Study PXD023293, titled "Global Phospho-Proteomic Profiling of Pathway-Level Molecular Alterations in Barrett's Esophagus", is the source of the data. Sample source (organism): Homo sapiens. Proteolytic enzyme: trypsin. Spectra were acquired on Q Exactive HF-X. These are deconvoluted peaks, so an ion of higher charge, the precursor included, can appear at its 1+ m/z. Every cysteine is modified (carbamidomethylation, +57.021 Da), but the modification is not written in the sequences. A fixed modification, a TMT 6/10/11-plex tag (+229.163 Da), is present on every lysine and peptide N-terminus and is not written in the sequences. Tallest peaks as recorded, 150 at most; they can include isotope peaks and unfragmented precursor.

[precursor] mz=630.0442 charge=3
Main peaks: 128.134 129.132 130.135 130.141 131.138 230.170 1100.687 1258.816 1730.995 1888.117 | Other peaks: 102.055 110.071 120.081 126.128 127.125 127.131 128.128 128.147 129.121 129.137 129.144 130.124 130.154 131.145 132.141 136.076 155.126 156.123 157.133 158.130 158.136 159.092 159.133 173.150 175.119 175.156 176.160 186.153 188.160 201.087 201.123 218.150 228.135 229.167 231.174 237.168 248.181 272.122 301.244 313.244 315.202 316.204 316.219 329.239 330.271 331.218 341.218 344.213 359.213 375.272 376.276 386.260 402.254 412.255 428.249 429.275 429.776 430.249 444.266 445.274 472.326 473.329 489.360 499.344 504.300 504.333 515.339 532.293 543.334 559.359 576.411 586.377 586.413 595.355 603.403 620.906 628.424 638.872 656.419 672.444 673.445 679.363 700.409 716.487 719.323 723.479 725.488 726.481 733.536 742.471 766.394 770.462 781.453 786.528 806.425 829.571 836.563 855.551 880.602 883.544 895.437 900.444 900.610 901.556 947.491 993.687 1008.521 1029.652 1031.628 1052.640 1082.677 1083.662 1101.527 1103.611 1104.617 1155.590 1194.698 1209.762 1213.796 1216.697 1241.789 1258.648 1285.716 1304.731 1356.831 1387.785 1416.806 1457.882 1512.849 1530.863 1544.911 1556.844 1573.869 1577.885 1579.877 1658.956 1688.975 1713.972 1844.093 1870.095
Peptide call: NSTFSEIFKK - 90%
Mods: only the fixed ones
Molecular formula: C79[13C]12H145N16[15N]3O23
Calculated mass: 1887.1074 Da
Precursor error: +1.8 ppm
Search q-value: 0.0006
From protein: Transketolase (TKT, P29401)
Protein's organism: Homo sapiens
Peak annotations: 102.055 Imm-E | 120.081 Imm-F | 126.128 reporter | 127.125 reporter | 127.131 reporter | 128.128 reporter | 128.134 reporter | 129.132 reporter | 129.137 reporter | 129.144 reporter | 130.135 reporter | 130.141 reporter | 131.138 reporter | 131.145 reporter | 132.141 reporter M+1 | 230.170 whole tag | 231.174 whole tag M+1 | 316.219 a1 | 344.213 b1 | 376.276 y1 | 504.300 a3 | 532.293 b3 | 679.363 b4 | 733.536 y2 | 766.394 b5 | 880.602 y3 | 895.437 b6 | 993.687 y4 | 1008.521 b7 | 1155.590 b8 | 1209.762 y6 | 1356.831 y7 | 1457.882 y8 | 1512.849 b9 | 1544.911 y9 | 1888.117 precursor